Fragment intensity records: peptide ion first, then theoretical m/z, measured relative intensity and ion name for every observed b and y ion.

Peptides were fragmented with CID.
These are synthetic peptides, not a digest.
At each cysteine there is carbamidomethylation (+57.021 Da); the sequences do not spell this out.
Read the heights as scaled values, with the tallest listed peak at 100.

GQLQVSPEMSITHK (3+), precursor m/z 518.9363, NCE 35
186.087 9% = b2
299.171 6% = b3
427.230 2% = b4
471.739 5% = y8^2
498.303 1% = y4
564.790 18% = y10^2
585.336 2% = y5
628.819 39% = y11^2
685.361 100% = y12^2
716.376 1% = y6

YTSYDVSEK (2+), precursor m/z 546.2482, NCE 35
265.118 24% = b2
363.187 5% = y3
414.193 2% = y7^2
462.256 4% = y4
515.214 6% = b4
577.283 7% = y5
630.241 3% = b5
729.309 1% = b6
740.346 10% = y6
827.378 100% = y7
928.426 8% = y8

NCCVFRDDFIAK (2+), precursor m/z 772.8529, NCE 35
218.150 6% = y2
275.081 4% = b2
331.234 8% = y3
419.178 1% = b6^2
435.112 5% = b3
478.302 52% = y4
506.267 2% = y8^2
534.180 23% = b4
593.329 47% = y5
607.740 24% = b9^2
635.816 9% = y10^2
664.282 6% = b10^2
681.248 4% = b5
699.800 5% = b11^2
708.356 9% = y6
715.831 12% = y11^2
837.349 8% = b6
864.457 8% = y7
952.376 44% = b7
1011.526 14% = y8
1067.403 100% = b8
1110.594 6% = y9
1214.472 47% = b9
1270.625 8% = y10
1327.556 78% = b10
1398.593 51% = b11

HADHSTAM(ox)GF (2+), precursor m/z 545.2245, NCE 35
166.086 1% = y1
209.103 4% = b2
223.108 5% = y2
325.138 2% = b6^2
360.657 11% = b7^2
370.143 14% = y3
434.174 100% = b8^2
441.180 11% = y4
461.189 9% = b4
462.685 49% = b9^2
476.695 4% = y9^2
629.260 4% = y6
649.269 10% = b6
720.306 19% = b7
766.319 3% = y7
867.341 4% = b8
881.346 4% = y8
924.363 4% = b9
952.383 2% = y9

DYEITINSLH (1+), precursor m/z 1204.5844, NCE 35
356.193 6% = y3
408.140 21% = b3
470.236 49% = y4
521.224 17% = b4
583.320 33% = y5
622.272 27% = b5
684.367 45% = y6
735.356 23% = b6
797.452 40% = y7
849.399 11% = b7
926.494 20% = y8
936.431 53% = b8
1049.515 36% = b9
1089.557 100% = y9

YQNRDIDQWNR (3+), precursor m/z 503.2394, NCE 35
175.119 2% = y1
289.162 7% = y2
292.129 14% = b2
302.154 3% = y4^2
339.154 6% = b5^2
359.667 4% = y5^2
395.696 6% = b6^2
406.172 1% = b3
416.209 2% = y6^2
453.209 32% = b7^2
473.723 3% = y7^2
475.241 37% = y3
517.239 6% = b8^2
551.773 4% = y8^2
562.273 1% = b4
603.300 20% = y4
608.794 100% = y9^2
610.278 6% = b9^2
667.300 2% = b10^2
672.824 16% = y10^2
677.300 6% = b5
718.327 16% = y5
790.384 6% = b6
831.411 2% = y6
905.411 3% = b7
1033.470 1% = b8

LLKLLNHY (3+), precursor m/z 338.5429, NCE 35
182.081 5% = y1
227.175 6% = b2
273.637 1% = y4^2
291.223 2% = b5^2
330.179 2% = y5^2
394.227 63% = y6^2
416.774 8% = b7^2
433.183 7% = y3
450.769 100% = y7^2
468.354 2% = b4
546.267 2% = y4
659.351 7% = y5

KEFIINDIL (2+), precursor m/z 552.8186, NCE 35
245.186 8% = y2
258.145 1% = b2
360.213 4% = y3
405.213 7% = b3
430.729 48% = b7^2
474.256 68% = y4
487.271 77% = b8^2
518.297 43% = b4
587.340 25% = y5
631.381 57% = b5
700.424 5% = y6
745.424 15% = b6
847.492 3% = y7
860.451 92% = b7
973.535 100% = b8